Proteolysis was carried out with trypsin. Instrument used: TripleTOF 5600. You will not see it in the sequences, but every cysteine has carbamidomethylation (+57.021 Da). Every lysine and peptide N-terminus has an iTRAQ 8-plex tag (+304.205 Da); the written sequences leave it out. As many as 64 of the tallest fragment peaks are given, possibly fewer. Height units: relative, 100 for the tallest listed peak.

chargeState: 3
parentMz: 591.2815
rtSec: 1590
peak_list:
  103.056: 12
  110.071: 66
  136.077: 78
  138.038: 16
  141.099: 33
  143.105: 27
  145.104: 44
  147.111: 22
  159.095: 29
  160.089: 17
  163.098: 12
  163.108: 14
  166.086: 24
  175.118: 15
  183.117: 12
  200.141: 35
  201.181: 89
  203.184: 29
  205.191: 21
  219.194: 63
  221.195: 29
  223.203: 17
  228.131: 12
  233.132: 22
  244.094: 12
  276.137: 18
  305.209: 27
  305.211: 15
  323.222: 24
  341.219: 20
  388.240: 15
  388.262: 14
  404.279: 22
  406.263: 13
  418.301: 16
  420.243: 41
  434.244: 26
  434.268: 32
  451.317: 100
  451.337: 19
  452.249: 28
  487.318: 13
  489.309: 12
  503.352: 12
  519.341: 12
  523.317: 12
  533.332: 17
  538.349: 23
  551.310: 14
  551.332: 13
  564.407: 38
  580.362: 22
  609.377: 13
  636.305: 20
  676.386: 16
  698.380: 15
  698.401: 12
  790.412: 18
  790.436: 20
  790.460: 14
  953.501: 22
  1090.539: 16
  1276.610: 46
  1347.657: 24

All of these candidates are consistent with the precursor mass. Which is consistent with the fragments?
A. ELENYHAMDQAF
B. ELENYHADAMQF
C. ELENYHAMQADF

Selected: B, ELENYHADAMQF.

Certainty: 98%
Explained peaks: {"136.077": "imm Y", "110.071": "imm H", "1276.610": "b8", "166.086": "y1", "1347.657": "b9", "953.501": "b5", "790.436": "b4", "276.137": "y2-H2O", "676.386": "b3", "1090.539": "b6", "406.263": "a1", "519.341": "a2"}